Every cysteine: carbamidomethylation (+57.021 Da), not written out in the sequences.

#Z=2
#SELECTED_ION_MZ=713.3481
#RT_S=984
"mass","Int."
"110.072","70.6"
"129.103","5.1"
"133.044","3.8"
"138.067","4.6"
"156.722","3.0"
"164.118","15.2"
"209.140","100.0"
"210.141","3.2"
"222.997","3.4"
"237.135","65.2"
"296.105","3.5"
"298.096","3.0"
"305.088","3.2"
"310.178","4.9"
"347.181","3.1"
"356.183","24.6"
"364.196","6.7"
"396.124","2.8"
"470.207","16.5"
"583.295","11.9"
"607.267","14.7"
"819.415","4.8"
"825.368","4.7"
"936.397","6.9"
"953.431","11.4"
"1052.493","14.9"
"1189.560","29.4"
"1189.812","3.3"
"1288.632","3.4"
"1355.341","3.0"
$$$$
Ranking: {"HVHVQFAHCYK": 0.99}
Elemental formula: C65H92N20O15S; Monoisotopic mass: 1424.6772 Da; Matched intensity: 86%; Protein match: Saccharopine dehydrogenase [NAD(+), L-lysine-forming] (SMACR_02849, A0A8S8ZV45); Position in protein: 202-212; Species: Sordaria macrospora; Residues whose order the peaks leave open: F6-A7, Y10-K11
Peak assignments: 110.07 imm(H), 129.10 y1-H2O, 133.04 imm(C(cam)), 209.14 a2, 210.14 a2 isotope, 237.14 b2, 298.10 internal HC, 310.18 y2, 356.18 b3-H2O, 470.21 y3, 607.27 y4, 819.42 b7, 825.37 y6, 936.40 y7-NH3, 953.43 y7, 1052.49 y8, 1189.56 y9, 1288.63 y10

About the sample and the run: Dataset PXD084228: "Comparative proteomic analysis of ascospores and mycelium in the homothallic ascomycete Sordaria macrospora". Source species: Sordaria macrospora. Sample details: genotype: wild type; medium: SWG medium. Protease for the digest: trypsin. The fragmentation method was HCD, and the measurements were made on Q Exactive HF.